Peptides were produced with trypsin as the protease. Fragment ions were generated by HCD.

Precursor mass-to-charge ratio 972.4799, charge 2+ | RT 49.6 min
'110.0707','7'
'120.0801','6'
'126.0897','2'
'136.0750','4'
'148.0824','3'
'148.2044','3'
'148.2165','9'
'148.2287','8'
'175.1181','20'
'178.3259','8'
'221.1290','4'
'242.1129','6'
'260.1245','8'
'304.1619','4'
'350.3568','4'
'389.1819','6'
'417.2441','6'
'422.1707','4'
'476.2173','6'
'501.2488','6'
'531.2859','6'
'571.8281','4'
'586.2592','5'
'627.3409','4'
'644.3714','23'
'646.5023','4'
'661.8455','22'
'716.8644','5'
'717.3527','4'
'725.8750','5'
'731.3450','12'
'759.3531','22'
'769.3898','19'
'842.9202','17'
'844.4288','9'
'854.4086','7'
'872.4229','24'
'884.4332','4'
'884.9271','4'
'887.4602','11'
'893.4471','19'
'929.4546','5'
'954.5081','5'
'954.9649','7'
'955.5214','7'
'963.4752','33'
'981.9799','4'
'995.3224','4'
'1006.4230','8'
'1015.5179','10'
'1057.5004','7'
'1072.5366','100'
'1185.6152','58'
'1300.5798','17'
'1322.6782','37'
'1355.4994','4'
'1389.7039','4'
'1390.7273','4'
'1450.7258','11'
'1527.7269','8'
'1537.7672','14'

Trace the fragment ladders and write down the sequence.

The neutral mass of the precursor (m/z 972.4799, 2+) is 1942.945 Da.

Stepping through the y ions from the C-terminus, beginning from water plus a proton (19.018):
y1 175.1181: +156.1003 = R
y2 304.1619: +129.0438 = E
y3 417.2441: +113.0822 = L/I
y4 531.2859: +114.0418 = N
y5 644.3714: +113.0855 = L/I
y7 887.4602: +243.0888 = perhaps D + Q, or E + N, or G + W (order unknown)
y8 1015.5179: +128.0577 = Q
y9 1072.5366: +57.0187 = G
y10 1185.6152: +113.0786 = L/I
y11 1322.6782: +137.0630 = H
y12 1450.7258: +128.0476 = Q
y13 1537.7672: +87.0414 = S
What remains between the final y ion and the whole peptide (MH+)? 406.19 = an unresolved gap

b ions, from the N-terminus, starting at a proton (1.007):
b? 260.1245: +259.1172 = perhaps K + M, or M + Q (order unknown)
b? 759.3531: +499.2286 = an unresolved gap
b? 872.4229: +113.0698 = L/I
b? 929.4546: +57.0317 = G
b? 1057.5004: +128.0458 = Q
b? 1300.5798: +243.0794 = perhaps D + Q, or E + N (order unknown)

Across the two ladders, b 260.1245 to the complement of y 1537.7672: 147.07 = F

Reading, N- to C-terminus: (259.1172 Da)FSQHLGQ(243.0794 Da)LNLER (unresolved stretches are given as masses). Mass does not tell L from I, so L stands for either.

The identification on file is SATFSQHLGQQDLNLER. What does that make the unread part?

SAT weighs 259.117, for the gap of 259.1172.
QD weighs 243.086, for the gap of 243.0794.
Peptide mass: 1942.950 Da (calculated).

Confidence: 0.99
Fragment assignments:
y1+ 175.1181
y2+ 304.1619
y3+ 417.2441
y4+ 531.2859
y5+ 644.3714
y7+ 887.4602
y8+ 1015.5179
y9+ 1072.5366
y10+ 1185.6152
y11+ 1322.6782
y11++ 661.8455
y12+ 1450.7258
y12++ 725.8750
y13+ 1537.7672
y13++ 769.3898
y14++ 842.9202
y15++ 893.4471
b3+ 260.1245
b7+ 759.3531
b8+ 872.4229
b9+ 929.4546
b10+ 1057.5004
b12+ 1300.5798
b14+ 1527.7269
y5-NH3+ 627.3409
y12-H2O++ 716.8644
y12-NH3++ 717.3527
y15-H2O++ 884.4332
y15-NH3++ 884.9271
b3-H2O+ 242.1129
b4-H2O+ 389.1819
b5-H2O+ 476.2173
b8-H2O+ 854.4086
a7+ 731.3450
a8+ 844.4288
prec-H2O++ 963.4752
Imm-H 110.0707
Imm-F 120.0801